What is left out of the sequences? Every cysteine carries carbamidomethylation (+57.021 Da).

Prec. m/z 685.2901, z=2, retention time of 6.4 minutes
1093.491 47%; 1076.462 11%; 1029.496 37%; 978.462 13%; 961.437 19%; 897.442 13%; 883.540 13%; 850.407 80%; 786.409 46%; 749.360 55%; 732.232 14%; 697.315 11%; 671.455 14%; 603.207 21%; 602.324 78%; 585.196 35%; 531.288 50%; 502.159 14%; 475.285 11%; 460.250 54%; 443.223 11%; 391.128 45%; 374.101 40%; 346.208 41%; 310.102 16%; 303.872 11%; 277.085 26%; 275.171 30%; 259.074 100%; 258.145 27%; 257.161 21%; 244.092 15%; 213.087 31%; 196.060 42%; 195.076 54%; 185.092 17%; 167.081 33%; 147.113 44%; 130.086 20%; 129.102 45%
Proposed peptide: EM[Oxidation]DQTM[Oxidation]AANAQK, probability 99%
Modifications: oxidation on M2 and oxidation on M6
Calculated monoisotopic mass: 1368.5650 Da
Error: +0.5 ppm
Cleavages seen: 10 of 11
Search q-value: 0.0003
From protein: UMP-CMP kinase (CMPK1, P30085)
Residues: 75-86
Taxon: Homo sapiens
Residues whose order the peaks leave open: E1-M2
Identified fragments:
y1: 147.113
y2: 275.171
y3: 346.208
y4: 460.250
y5: 531.288
y6: 602.324
y7: 749.360
y8: 850.407
y9: 978.462
y10: 1093.491
b2: 277.085
y1-H2O: 129.102
y1-NH3: 130.086
y2-H2O: 257.161
y2-NH3: 258.145
y4-NH3: 443.223
y8-CH4SO: 786.409
y9-NH3: 961.437
y10-CH4SO: 1029.496
y10-NH3: 1076.462
b2-CH4SO: 213.087
b2-H2O: 259.074
b3-H2O: 374.101
b4-H2O: 502.159
b5-H2O: 603.207
int DQ: 244.092
int M[Oxidation]DQ: 391.128

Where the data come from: Sample origin: Homo sapiens. Conditions of this sample: material: right atrium biopsy; clinical group: mitral valve regurgitation; fraction: 9. The proteins were cleaved with trypsin. Mass spectrometer Q Exactive, fragmentation HCD.